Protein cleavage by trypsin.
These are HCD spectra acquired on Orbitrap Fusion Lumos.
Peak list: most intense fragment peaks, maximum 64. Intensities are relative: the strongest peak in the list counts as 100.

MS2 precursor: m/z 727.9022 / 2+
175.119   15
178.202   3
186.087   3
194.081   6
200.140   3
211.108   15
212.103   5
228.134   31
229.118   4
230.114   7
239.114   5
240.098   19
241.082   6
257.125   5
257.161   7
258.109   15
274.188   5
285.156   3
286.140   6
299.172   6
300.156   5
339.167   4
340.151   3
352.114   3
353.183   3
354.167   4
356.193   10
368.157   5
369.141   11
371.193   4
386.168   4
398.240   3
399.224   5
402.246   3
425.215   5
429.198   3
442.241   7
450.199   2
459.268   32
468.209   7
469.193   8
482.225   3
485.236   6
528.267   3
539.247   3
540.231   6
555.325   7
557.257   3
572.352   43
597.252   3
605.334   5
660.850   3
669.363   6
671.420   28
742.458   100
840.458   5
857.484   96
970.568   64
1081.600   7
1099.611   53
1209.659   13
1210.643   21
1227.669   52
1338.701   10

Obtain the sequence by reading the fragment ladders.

Taking the precursor at m/z 727.9022 with its charge of 2+, we get a neutral mass of 1453.790 Da.

y series (read from the C-terminus; start 19.018, water plus a proton):
y1 175.119: +156.101 = R
y2 274.188: +99.069 = V
y3 402.246: +128.058 = Q
y4 459.268: +57.022 = G
y5 572.352: +113.084 = L/I
y6 671.420: +99.068 = V
y7 742.458: +71.038 = A
y8 857.484: +115.026 = D
y9 970.568: +113.084 = L/I
y10 1099.611: +129.043 = E
y11 1227.669: +128.058 = Q
Difference between MH+ and the last y ion: 227.13 = a gap, perhaps A + R, or L/I + N, or Q + V

b series from the N-terminal end, starting value H+ (1.007):
b2 228.134: +227.127 = a gap, perhaps A + R, or L/I + N, or Q + V
b3 356.193: +128.059 = Q
b4 485.236: +129.043 = E

What the steps support is (227.127 Da)QELDAVLGQVR; they leave the rest open. I and L are not distinguished.

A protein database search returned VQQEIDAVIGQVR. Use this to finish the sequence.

VQ weighs 227.127, for the gap of 227.127.
The whole peptide comes to 1453.789 Da, against 1453.790 measured.

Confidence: 0.99
Identified fragments:
- 175.119: y1
- 274.188: y2
- 402.246: y3
- 459.268: y4
- 572.352: y5
- 671.420: y6
- 742.458: y7
- 857.484: y8
- 970.568: y9
- 1099.611: y10
- 1227.669: y11
- 228.134: b2
- 356.193: b3
- 485.236: b4
- 257.161: y2-NH3
- 442.241: y4-NH3
- 555.325: y5-NH3
- 840.458: y8-NH3
- 1081.600: y10-H2O
- 1209.659: y11-H2O
- 1210.643: y11-NH3
- 605.334: y11-H2O++
- 1338.701: y12-NH3
- 669.363: y12-H2O++
- 211.108: b2-NH3
- 339.167: b3-NH3
- 468.209: b4-NH3
- 200.140: a2
- 186.087: GQ internal
- 229.118: ID internal
- 230.114: QE-CO internal
- 240.098: QE-H2O internal
- 257.125: QQ internal
- 258.109: QE internal
- 285.156: GQV internal
- 286.140: DAV internal
- 299.172: IGQ internal
- 300.156: IDA internal
- 353.183: QEI-H2O internal
- 368.157: QQE-H2O internal
- 371.193: QEI internal
- 386.168: QQE internal
- 398.240: VIGQ internal
- 399.224: IDAV internal
- 429.198: EIDA internal